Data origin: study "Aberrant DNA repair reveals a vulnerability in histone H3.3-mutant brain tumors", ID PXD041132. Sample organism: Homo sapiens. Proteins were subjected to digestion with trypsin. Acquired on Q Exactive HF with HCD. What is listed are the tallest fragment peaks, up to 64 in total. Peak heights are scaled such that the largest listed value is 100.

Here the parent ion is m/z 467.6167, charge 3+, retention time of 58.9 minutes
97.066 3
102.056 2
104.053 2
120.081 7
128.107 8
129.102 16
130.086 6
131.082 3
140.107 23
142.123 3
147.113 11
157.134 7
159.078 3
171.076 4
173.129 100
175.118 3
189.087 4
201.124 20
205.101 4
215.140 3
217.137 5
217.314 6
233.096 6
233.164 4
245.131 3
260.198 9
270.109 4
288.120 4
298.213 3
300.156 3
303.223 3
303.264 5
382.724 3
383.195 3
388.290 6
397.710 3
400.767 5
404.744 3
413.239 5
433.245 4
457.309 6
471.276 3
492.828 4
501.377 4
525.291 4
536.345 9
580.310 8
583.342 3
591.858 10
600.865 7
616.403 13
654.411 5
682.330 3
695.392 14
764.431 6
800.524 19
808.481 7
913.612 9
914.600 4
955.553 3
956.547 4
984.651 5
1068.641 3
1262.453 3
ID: SLESALK(+56.03)DLKIK, probable
Calculated mass: 1399.8286 Da | Backbone bonds with an ion: 10 of 11 | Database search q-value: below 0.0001 | Precursor neutral mass: 1399.828 Da | Residues the ladder does not order: S1-L2
Assignments: 102.056: immonium E; 129.102: y1-H2O; 130.086: y1-NH3; 131.082: int. SA-CO; 147.113: y1; 159.078: int. SA; 173.129: a2; 201.124: b2; 260.198: y2; 270.109: int. ESA-H2O; 288.120: int. ESA; 298.213: int. LK(+56.03); 300.156: int. K(+56.03)D; 388.290: y3; 400.767: y6²⁺; 413.239: int. LK(+56.03)D; 457.309: y7²⁺; 492.828: y8²⁺; 501.377: y4; 536.345: y9²⁺; 591.858: y10-H2O²⁺; 600.865: y10²⁺; 616.403: y5; 800.524: y6; 913.612: y7; 984.651: y8